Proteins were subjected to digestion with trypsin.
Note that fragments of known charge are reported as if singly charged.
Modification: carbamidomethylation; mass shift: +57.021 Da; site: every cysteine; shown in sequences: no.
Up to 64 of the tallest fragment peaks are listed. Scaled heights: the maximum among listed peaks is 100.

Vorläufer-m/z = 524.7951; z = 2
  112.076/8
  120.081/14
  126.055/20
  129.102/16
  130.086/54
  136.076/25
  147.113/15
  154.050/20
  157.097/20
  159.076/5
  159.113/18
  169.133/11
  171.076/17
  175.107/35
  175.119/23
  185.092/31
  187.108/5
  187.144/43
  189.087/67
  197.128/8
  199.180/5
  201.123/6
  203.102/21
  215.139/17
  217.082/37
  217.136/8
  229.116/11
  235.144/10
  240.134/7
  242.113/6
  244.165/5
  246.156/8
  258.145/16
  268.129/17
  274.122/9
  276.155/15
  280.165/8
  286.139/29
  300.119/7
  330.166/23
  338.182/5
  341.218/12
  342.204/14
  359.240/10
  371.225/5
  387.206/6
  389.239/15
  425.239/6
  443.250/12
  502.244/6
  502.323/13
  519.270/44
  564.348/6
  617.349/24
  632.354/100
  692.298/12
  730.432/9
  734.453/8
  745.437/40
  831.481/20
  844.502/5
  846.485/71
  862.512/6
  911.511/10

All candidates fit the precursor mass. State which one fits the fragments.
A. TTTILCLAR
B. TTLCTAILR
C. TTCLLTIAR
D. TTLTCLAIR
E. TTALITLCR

A, that is, TTTILCLAR. Matched fragment ions of the b and y series: 8 for A, 3 for B, 5 for C, 5 for D and 3 for E.

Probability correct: 0.99
Explained peaks:
ion	m/z
y1	175.119
y2	246.156
y3	359.240
y4	519.270
y5	632.354
y6	745.437
y7	846.485
b2	203.102
y4-NH3	502.244
b2-H2O	185.092
b3-H2O	286.139
a2	175.107
a3	276.155
int. ILC	387.206